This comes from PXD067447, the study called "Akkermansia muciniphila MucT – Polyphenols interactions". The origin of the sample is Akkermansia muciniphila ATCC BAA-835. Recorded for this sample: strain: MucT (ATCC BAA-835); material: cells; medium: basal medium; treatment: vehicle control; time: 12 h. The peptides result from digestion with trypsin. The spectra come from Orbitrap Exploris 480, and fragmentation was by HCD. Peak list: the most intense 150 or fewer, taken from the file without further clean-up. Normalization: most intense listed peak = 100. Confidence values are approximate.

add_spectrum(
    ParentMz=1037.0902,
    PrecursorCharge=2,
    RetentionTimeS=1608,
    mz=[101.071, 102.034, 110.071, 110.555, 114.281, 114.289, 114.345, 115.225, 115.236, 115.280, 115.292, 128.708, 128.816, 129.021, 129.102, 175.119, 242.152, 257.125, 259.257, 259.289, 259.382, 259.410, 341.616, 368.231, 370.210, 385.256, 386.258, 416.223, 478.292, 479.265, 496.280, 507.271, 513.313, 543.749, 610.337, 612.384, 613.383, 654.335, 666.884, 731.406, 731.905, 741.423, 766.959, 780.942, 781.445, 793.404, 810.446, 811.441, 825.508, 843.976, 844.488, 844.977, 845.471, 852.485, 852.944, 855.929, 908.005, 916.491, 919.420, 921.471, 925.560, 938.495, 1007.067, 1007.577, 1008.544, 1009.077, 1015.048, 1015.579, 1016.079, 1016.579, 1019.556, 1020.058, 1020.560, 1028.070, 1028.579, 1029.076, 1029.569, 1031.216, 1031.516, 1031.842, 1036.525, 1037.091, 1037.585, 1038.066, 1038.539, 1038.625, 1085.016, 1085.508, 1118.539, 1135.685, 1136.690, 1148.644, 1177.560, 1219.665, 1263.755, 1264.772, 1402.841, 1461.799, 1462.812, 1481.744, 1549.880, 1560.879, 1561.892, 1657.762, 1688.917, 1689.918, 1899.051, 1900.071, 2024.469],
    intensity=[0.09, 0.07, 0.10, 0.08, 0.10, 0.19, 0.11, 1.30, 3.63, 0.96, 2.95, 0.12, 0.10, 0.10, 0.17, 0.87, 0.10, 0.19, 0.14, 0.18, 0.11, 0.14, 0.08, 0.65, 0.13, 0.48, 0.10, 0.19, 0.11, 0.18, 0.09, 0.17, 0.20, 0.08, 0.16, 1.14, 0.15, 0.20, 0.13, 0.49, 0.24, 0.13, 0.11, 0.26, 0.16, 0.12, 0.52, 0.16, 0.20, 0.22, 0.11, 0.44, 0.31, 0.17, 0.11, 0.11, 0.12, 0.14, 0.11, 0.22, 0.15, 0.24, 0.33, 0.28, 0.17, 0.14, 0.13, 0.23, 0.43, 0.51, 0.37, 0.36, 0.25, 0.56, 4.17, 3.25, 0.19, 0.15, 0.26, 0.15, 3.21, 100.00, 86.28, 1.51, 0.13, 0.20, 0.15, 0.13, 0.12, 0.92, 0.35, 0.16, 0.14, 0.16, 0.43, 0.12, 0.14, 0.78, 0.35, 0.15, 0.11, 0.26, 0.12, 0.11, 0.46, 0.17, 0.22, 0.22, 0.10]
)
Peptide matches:
1. LQQHFRQPLAIEVQPLR	confident
Molecular formula: C94H153N29O24 | Error: +0.7 ppm | Intensity explained: 90% | Bonds covered: 13 of 16 | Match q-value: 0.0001 | From protein: Multifunctional fusion protein (msrB, B2UQK3) | Species: Akkermansia muciniphila | Measured neutral mass: 2072.166 Da | Residues the ladder does not order: L1-Q2, P8-L9, P15-L16
Matched peaks: y1 (175.119), y3 (385.256), y4 (513.313), y5 (612.384), y6 (741.423), y8 (925.560), y10 (1135.685), y11 (1263.755), y14++ (852.485), b2 (242.152), b3 (370.210), b4 (507.271), b5 (654.335), b6 (810.446), b7 (938.495), b9 (1148.644), b10 (1219.665), b10++ (610.337), b11++ (666.884), b12 (1461.799), b12++ (731.406), b13 (1560.879), b13++ (780.942), b14 (1688.917), b14++ (844.977), b16 (1899.051), y3-NH3 (368.231), y4-NH3 (496.280), y12-NH3 (1402.841), y13-NH3 (1549.880), y14-NH3++ (843.976), y15-NH3++ (908.005), b6-NH3 (793.404), b7-NH3 (921.471), parent-H2O++ (1028.070), parent-NH3++ (1028.579), parent++ (1037.091), int(QQ) (257.125), Q immonium (101.071), H immonium (110.071), y3 M+1 (386.258), y5 M+1 (613.383), b12++ M+1 (731.905), b13++ M+1 (781.445), parent-NH3++ M+1 (1029.076), parent-NH3++ M+2 (1029.569), parent++ M+1 (1037.585), y10 M+1 (1136.690), b12 M+1 (1462.812), b13 M+1 (1561.892), b14 M+1 (1689.918)